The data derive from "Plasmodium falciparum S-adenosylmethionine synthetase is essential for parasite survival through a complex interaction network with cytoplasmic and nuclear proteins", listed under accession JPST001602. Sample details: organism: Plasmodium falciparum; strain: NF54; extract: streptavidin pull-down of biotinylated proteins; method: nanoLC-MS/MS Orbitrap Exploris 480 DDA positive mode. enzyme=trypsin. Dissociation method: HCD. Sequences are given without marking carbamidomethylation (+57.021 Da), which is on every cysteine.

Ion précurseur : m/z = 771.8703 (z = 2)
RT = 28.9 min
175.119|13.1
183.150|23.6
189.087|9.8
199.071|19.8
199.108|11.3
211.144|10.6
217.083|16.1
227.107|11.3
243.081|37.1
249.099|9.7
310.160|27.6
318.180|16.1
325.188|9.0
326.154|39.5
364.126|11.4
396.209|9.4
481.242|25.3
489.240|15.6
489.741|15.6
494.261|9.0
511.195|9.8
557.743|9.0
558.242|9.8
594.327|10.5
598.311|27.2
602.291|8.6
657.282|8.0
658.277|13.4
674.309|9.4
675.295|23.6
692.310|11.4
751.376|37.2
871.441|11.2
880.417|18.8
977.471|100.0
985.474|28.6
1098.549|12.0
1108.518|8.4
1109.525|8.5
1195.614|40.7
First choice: ESMPLNNYIYGNK
Estimated probability: 0.99
Modifications: none; Molecular formula: C68H103N17O22S; Monoisotopic mass: 1541.7184 Da; Precursor mass error: +4.9 ppm; Intensity explained: 30%; Bonds covered: 7 of 12; Observed mass: 1541.726 Da
Annotation:
189.087: a2
199.071: b2-H2O
217.083: b2
318.180: y3
325.188: PLN internal
481.242: y4
594.327: y5
598.311: y10²⁺
602.291: PLNNY internal
871.441: y7
985.474: y8
1195.614: y10